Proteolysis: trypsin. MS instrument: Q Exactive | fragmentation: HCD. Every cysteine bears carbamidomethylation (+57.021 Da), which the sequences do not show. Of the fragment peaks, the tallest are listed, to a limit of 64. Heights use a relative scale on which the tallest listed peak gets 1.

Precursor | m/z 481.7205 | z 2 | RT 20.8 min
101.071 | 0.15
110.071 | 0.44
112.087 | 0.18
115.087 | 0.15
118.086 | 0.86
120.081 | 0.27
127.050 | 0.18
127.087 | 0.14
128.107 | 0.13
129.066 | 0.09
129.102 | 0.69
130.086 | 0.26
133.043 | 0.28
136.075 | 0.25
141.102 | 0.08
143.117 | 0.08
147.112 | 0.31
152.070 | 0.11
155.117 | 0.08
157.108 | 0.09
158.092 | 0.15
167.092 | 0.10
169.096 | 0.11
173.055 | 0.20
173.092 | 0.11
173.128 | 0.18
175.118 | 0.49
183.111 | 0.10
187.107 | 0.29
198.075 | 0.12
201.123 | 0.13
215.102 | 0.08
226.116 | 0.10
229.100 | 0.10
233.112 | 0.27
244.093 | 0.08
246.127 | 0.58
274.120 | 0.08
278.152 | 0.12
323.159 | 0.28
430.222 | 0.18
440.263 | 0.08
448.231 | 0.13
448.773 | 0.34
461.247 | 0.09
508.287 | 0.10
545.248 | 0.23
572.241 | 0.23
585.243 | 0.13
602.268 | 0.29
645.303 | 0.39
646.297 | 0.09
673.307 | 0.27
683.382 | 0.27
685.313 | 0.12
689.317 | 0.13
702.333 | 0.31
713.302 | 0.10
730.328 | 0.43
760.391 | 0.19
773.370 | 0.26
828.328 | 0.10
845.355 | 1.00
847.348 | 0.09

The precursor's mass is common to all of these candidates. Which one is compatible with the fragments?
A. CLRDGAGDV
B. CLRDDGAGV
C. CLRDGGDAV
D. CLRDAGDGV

A
b and y ions with a match: 10 for A, 6 for B, 7 for C and 7 for D.

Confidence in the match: high
Interpreted peaks:
mz,ion
112.087,immonium R-NH3
118.086,y1+
133.043,a1+
215.102,y2-H2O+
233.112,y2+
244.093,internal DGA
246.127,a2+
274.120,b2+
430.222,b3+
545.248,b4+
585.243,b5-NH3+
602.268,b5+
673.307,b6+
689.317,y7+
702.333,a7+
713.302,b7-NH3+
730.328,b7+
828.328,b8-NH3+
845.355,b8+